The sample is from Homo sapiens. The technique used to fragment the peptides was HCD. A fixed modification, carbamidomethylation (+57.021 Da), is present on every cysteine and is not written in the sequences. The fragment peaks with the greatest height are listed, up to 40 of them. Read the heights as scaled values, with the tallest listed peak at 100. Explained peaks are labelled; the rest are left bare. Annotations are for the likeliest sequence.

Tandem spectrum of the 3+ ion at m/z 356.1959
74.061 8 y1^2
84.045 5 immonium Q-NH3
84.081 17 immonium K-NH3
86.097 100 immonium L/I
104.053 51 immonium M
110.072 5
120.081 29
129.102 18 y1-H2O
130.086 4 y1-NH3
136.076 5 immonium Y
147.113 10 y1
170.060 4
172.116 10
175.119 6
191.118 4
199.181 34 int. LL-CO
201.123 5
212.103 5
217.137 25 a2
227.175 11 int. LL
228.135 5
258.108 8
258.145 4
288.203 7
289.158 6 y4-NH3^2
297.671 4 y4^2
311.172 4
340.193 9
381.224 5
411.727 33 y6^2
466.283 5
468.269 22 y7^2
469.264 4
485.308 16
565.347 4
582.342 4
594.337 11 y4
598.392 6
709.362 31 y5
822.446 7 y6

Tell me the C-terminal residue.
Lysine [K].

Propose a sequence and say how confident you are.
#1 MLLDQYRK (confidence 99%)

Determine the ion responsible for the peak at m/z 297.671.
You are looking at y4^2 at m/z 297.671, which corresponds to the last 4 residues (QYRK), charge 2+.

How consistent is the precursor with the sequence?
The theoretical m/z is 356.1953, which gives an error of +1.7 ppm.

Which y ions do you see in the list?
y1, y4, y5, y6 and y7.